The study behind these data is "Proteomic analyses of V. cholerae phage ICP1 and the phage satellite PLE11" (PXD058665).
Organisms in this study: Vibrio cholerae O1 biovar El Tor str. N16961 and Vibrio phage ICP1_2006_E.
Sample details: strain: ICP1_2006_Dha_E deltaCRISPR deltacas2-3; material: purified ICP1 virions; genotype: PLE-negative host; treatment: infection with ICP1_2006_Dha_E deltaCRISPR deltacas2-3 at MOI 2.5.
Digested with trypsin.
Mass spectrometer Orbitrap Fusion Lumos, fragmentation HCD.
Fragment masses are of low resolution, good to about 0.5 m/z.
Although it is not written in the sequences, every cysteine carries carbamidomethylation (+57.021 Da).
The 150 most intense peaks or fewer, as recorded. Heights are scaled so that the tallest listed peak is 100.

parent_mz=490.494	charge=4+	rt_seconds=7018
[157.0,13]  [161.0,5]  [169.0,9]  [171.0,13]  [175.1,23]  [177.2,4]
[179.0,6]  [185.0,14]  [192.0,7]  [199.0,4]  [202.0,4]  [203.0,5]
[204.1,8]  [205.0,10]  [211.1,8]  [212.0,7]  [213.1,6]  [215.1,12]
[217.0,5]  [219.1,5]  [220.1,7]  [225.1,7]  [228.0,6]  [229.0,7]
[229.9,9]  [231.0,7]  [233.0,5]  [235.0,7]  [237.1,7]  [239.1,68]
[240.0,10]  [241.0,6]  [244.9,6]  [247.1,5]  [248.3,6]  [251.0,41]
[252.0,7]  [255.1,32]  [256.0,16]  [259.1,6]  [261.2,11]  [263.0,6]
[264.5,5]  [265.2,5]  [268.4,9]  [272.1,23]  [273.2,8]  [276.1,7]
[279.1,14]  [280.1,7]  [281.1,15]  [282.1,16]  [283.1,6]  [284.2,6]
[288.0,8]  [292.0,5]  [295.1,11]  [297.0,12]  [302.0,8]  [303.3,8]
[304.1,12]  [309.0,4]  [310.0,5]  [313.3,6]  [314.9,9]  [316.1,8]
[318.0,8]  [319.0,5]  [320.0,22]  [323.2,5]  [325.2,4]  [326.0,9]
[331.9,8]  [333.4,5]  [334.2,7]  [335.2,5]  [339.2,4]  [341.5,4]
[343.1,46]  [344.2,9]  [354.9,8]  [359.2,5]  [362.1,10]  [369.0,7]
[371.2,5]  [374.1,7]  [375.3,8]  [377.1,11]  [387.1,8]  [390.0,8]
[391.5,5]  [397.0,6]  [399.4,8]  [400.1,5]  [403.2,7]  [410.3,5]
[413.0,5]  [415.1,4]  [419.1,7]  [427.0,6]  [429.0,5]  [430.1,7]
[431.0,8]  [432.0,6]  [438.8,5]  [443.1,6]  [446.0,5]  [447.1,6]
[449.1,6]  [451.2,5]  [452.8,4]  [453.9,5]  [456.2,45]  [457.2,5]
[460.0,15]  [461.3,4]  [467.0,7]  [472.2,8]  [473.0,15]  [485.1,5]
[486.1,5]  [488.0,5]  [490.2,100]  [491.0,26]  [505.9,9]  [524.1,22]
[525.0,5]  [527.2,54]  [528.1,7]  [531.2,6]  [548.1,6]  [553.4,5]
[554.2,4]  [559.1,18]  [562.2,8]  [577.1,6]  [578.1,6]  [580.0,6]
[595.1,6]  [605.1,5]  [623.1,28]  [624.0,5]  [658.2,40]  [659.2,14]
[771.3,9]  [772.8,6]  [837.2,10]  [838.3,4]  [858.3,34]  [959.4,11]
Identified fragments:
175.1  y1
272.1  y2
343.1  y3
456.2  y4
527.2  y5
658.2  y6
771.3  y7
858.3  y8
959.4  y9
205.0  b2
320.0  b3
467.0  b4
524.1  b5
623.1  b6
837.2  b8
157.0  y1-H2O
302.0  b3-H2O
292.0  a3
457.2  y4 isotope
525.0  b5 isotope
528.1  y5 isotope
624.0  b6 isotope
659.2  y6 isotope
838.3  b8 isotope
Likeliest peptide: M[Oxidation]GDFGVVDYTSLMALAPR (0.99)
PTMs: oxidation on M1
Elemental formula: C86H135N21O27S2
Monoisotopic mass: 1957.9278 Da
Explained intensity: 29%
Cleavages seen: 15 of 17
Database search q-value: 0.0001
From protein: Putative major head protein (ORF122, F1D1E5)